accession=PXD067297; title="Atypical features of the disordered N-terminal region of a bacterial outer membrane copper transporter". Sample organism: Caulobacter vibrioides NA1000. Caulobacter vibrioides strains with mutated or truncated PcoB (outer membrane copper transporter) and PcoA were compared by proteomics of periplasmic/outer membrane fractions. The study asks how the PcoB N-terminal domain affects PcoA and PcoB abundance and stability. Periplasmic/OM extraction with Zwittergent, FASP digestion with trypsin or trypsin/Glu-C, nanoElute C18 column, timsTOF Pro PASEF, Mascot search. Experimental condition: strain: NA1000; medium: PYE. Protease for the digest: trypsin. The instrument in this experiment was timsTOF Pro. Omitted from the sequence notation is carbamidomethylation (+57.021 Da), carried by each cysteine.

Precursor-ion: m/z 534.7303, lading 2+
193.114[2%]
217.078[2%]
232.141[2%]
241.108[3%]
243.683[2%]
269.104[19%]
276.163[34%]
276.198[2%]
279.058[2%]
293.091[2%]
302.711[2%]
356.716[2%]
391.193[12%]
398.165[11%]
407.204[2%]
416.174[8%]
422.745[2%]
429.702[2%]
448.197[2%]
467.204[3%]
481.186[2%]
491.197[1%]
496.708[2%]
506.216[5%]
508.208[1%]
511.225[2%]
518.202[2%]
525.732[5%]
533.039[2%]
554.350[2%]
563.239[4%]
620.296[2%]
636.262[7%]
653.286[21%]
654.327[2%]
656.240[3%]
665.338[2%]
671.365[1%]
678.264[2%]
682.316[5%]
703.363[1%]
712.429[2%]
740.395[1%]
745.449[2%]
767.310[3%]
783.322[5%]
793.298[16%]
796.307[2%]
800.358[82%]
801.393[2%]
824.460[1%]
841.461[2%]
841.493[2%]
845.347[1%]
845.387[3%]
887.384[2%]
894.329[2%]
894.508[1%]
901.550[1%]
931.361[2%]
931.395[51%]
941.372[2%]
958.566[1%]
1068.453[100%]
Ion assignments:
217.078,internal DT
241.108,a2
269.104,b2
276.163,y2
391.193,y3
398.165,b3-H2O
416.174,b3
506.216,y4
525.732,precursor-H2O++
563.239,b4
636.262,y5-NH3
653.286,y5
678.264,b5
783.322,y6-NH3
793.298,b6
800.358,y6
894.329,b7
931.395,y7
1068.453,precursor
Proposed sequence: HMFFDDTR
Certainty: near certain
Mods: none
Monoisotopic mass: 1067.4495 Da
Mass error: -3.2 ppm
Matched intensity: 81%
Bond coverage: 7 of 7
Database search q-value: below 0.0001
Species: Caulobacter vibrioides